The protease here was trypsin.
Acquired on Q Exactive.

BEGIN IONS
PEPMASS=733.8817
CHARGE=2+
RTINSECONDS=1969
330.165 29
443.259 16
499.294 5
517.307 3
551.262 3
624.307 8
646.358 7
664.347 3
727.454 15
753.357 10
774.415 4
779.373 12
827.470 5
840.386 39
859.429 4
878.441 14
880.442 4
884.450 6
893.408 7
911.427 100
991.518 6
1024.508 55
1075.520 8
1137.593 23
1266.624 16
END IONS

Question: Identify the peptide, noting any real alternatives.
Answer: SLELIASENFTSR
Match confidence: very strong, 99%

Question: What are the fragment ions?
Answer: y5 (624.307), y6 (753.357), y7 (840.386), y8 (911.427), y9 (1024.508), y10 (1137.593), y11 (1266.624), b3 (330.165), b4 (443.259), y8-18 (893.408)

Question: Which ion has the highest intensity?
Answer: For m/z 911.427, the assignment is y8: the last 8 residues (ASENFTSR), charge 1+.

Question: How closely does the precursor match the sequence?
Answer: Computed m/z 733.8779, giving +5.2 ppm error.

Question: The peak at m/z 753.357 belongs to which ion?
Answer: The peak at m/z 753.357 comes from y6, that is, the last 6 residues (ENFTSR), charge 1+.